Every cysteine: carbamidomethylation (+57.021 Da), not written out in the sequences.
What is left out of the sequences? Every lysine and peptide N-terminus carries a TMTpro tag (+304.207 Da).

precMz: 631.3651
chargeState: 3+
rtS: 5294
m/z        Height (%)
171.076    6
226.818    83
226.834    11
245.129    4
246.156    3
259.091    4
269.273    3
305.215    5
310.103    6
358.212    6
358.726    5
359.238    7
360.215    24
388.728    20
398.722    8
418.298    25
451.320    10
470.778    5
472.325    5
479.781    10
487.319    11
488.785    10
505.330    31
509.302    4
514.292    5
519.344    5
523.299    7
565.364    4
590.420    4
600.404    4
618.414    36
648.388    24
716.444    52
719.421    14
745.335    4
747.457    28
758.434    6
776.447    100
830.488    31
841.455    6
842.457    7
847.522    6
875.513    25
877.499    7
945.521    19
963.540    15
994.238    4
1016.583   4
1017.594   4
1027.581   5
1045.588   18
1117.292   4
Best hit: LSIEESVNPFLLAR - 99%
Monoisotopic mass: 1891.0740 Da
Precursor error: -0.3 ppm
Share of listed intensity explained: 37%
Bond coverage: 10 of 13
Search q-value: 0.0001
From protein: Hydroxyacylglutathione hydrolase (gloB, Q6ML19)
Location: 223-236
Protein's organism: Bdellovibrio bacteriovorus
Order not fixed by the main ion series: S6-V7, P9-F10, A13-R14
What each peak is: 246.156 -> y2, 305.215 -> intact tag, 358.212 -> int(PFL), 358.726 -> y6++, 359.238 -> y3, 418.298 -> b1, 472.325 -> y4, 487.319 -> b2-H2O, 505.330 -> b2, 590.420 -> a3, 600.404 -> b3-H2O, 618.414 -> b3, 716.444 -> y6, 747.457 -> b4, 830.488 -> y7, 945.521 -> b6-H2O, 1016.583 -> y9, 1017.594 -> y9 13C

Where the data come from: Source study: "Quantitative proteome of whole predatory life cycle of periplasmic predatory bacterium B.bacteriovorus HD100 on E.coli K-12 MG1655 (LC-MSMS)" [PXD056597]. This one is from Bdellovibrio bacteriovorus HD100. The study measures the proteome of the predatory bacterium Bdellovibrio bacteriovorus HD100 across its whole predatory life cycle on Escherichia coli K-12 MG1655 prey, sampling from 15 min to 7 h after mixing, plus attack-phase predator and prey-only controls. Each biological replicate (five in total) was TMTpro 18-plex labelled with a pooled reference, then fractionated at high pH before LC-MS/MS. Sample details: strain: HD100 and K-12 MG1655; material: cell pellet; genotype: wild type; medium: Ca/HEPES buffer. enzyme=trypsin. Instrument = Orbitrap Fusion Lumos.